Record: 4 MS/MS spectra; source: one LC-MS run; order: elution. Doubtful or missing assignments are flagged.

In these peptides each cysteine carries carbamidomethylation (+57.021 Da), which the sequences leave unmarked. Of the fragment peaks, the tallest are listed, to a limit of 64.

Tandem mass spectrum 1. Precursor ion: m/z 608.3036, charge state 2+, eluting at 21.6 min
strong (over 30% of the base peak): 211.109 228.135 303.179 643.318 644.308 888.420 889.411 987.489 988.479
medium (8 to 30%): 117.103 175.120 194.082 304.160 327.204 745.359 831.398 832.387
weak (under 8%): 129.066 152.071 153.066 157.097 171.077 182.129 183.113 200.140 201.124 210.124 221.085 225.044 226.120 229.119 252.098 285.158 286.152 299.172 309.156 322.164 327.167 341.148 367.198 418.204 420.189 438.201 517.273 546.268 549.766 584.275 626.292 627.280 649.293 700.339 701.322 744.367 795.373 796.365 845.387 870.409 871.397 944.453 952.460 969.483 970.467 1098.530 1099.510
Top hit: VQVGSTPQDQR picked at isotope +1
Estimated confidence: high, 85%
Peaks accounted for:
- internal VG, 157.097
- y1+, 175.120
- a2+, 200.140
- b2-H2O+, 210.124
- b2-NH3+, 211.109
- internal PQ, 226.120
- b2+, 228.135
- internal QVG, 285.158
- y2-NH3+, 286.152
- y2+, 303.179
- internal TPQ-H2O, 309.156
- y5++, 322.164
- internal TPQ, 327.167
- b3+, 327.204
- internal PQD, 341.148
- b4-NH3+, 367.198
- y3+, 418.204
- y4+, 546.268
- y10-NH3++, 549.766
- y5-NH3+, 626.292
- y5+, 643.318
- y6+, 744.367
- y7+, 831.398
- y8-H2O+, 870.409
- y8-NH3+, 871.397
- y8+, 888.420
- y9-H2O+, 969.483
- y9-NH3+, 970.467
- y9+, 987.489
- y10-NH3+, 1098.530

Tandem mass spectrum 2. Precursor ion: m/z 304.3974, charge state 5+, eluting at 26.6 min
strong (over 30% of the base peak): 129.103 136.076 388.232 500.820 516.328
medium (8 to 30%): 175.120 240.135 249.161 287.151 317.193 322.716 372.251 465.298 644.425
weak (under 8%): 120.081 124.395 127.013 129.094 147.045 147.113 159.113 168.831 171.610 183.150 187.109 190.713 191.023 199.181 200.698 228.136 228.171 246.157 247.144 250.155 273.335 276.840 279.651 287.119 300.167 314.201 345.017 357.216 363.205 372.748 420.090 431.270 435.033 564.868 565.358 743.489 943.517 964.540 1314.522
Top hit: LLYKASVVKKAAAR
Estimated confidence: very high, 99%
Mass error: +3.5 ppm
Peaks accounted for:
- Imm-Y, 136.076
- internal SV-CO, 159.113
- y1+, 175.120
- internal SV, 187.109
- a2+, 199.181
- internal VK, 228.171
- y2+, 246.157
- y5-NH3++, 250.155
- y3-NH3+, 300.167
- y6-NH3++, 314.201
- y3+, 317.193
- y6++, 322.716
- internal ASVV, 357.216
- internal YKA, 363.205
- y7++, 372.251
- y4+, 388.232
- y12+++, 431.270
- y9++, 465.298
- y10++, 500.820
- y5+, 516.328
- y11++, 564.868
- y6+, 644.425
- y7+, 743.489

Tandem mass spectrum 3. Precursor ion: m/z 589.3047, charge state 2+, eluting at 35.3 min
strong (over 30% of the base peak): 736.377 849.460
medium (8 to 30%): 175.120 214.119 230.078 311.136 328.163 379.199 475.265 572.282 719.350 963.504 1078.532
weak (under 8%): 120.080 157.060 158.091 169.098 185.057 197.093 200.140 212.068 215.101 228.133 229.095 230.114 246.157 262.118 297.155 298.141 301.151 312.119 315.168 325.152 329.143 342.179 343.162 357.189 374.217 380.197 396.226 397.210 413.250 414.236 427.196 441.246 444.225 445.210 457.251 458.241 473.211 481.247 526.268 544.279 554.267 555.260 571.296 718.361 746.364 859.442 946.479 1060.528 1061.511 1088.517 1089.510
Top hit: VN[Deamidated]NLFNTQAR
Estimated confidence: moderate, 80%
Close rivals: VNN[Deamidated]LFNTQAR, very low, 15%
The doubt is over which residue is modified.
Peaks accounted for for the first candidate:
- Imm-F, 120.080
- y1-NH3+, 158.091
- y1+, 175.120
- b2-H2O+, 197.093
- internal NL-CO, 200.140
- b2+, 215.101
- internal NL, 228.133
- internal N[Deamidated]N, 230.078
- internal TQ, 230.114
- y2+, 246.157
- internal FN, 262.118
- a3+, 301.151
- b3-H2O+, 311.136
- b3-NH3+, 312.119
- b3+, 329.143
- internal N[Deamidated]NL, 343.162
- y3-NH3+, 357.189
- y3+, 374.217
- y4-H2O+, 457.251
- y4-NH3+, 458.241
- y4+, 475.265
- b5-H2O+, 571.296
- y6-H2O+, 718.361
- y6-NH3+, 719.350
- y6+, 736.377
- y7+, 849.460
- y8-NH3+, 946.479
- y8+, 963.504
- y9-H2O+, 1060.528
- y9-NH3+, 1061.511
- y9+, 1078.532

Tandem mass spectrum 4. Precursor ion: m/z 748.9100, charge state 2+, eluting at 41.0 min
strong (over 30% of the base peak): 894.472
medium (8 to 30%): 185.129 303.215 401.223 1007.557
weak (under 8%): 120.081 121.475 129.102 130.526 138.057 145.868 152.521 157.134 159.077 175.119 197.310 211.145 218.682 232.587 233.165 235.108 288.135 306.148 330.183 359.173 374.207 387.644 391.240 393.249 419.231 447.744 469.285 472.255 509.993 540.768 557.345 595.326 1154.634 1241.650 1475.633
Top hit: LAASFIPTTYEKR
Estimated confidence: very high, 99%
Mass error: +1.3 ppm
Peaks accounted for:
- Imm-F, 120.081
- a2+, 157.134
- internal AS, 159.077
- y1+, 175.119
- b2+, 185.129
- internal IP, 211.145
- internal SF, 235.108
- internal ASF-H2O, 288.135
- y2+, 303.215
- internal ASF, 306.148
- internal ASFI, 419.231
- y7++, 447.744
- b5-H2O+, 472.255
- y4+, 595.326
- y7+, 894.472
- y8+, 1007.557
- y9+, 1154.634
- y10+, 1241.650

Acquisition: Organism(s): Homo sapiens. Enzyme: trypsin. The experiment used HCD for fragmentation.